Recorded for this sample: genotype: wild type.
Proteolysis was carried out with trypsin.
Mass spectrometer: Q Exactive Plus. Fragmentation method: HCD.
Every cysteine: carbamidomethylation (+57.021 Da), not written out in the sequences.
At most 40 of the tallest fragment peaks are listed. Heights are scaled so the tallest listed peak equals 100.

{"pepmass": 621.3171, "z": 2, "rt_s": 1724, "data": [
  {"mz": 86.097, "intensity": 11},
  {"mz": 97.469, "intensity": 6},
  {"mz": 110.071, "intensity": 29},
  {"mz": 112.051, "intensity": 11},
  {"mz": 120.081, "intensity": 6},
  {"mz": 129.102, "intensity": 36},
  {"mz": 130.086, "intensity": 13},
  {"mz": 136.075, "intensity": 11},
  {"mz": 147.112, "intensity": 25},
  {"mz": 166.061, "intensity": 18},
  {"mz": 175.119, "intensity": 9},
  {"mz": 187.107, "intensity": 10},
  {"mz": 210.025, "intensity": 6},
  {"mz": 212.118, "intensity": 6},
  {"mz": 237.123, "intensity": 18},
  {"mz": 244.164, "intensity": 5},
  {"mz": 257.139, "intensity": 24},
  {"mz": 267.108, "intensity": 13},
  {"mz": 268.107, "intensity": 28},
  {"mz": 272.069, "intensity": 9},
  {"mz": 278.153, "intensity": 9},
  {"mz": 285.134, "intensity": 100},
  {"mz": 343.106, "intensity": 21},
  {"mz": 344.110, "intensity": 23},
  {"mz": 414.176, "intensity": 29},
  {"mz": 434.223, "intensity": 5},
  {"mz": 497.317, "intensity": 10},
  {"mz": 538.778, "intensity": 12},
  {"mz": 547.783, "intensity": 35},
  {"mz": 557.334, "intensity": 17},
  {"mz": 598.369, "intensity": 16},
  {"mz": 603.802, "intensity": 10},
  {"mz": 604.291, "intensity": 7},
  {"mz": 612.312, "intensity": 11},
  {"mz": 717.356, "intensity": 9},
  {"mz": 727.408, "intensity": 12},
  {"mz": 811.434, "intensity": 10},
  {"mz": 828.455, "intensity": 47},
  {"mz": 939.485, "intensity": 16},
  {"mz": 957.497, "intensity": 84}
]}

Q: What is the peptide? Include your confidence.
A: FHETETPRPK, probability 0.99

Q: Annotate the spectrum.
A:
| m/z | ion |
|---|---|
| 110.071 | imm H |
| 120.081 | imm F |
| 129.102 | y1-H2O |
| 130.086 | y1-NH3 |
| 147.112 | y1 |
| 244.164 | y2 |
| 257.139 | a2 |
| 267.108 | int(HE) |
| 285.134 | b2 |
| 414.176 | b3 |
| 497.317 | y4 |
| 538.778 | y9-H2O(2+) |
| 547.783 | y9(2+) |
| 598.369 | y5 |
| 612.312 | precursor-H2O(2+) |
| 727.408 | y6 |
| 811.434 | y7-NH3 |
| 828.455 | y7 |
| 939.485 | y8-H2O |
| 957.497 | y8 |